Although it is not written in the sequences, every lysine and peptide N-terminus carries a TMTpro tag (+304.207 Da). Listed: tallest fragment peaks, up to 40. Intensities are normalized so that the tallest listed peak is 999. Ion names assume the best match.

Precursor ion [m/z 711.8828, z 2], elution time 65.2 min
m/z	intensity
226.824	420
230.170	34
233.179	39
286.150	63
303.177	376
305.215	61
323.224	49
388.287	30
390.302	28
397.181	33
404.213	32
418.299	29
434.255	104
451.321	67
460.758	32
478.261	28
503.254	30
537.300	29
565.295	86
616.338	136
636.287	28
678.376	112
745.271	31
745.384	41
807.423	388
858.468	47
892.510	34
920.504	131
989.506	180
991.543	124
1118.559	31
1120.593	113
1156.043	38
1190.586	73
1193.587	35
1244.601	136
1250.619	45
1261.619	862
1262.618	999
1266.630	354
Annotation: 303.177 y2 | 503.254 y4 | 616.338 y5 | 745.384 y6 | 858.468 y7 | 989.506 y8 | 434.255 b1 | 565.295 b2 | 678.376 b3 | 807.423 b4 | 920.504 b5 | 991.543 b6 | 1120.593 b7 | 286.150 y2-NH3 | 537.300 a2 | 892.510 a5 | 305.215 intact tag
Sequence: EMLELAEQR [99%]
Mods: only the fixed ones; Formula: C54[13C]7H104N14[15N]2O20S; Calculated monoisotopic mass: 1421.7509 Da; Error: +0.1 ppm; Cleavages seen: 7 of 8; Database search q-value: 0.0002; Measured neutral mass: 1421.751 Da; Order not fixed by the main ion series: Q8-R9

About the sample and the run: Protease: trypsin. Mass spectrometer used: Orbitrap Fusion Lumos.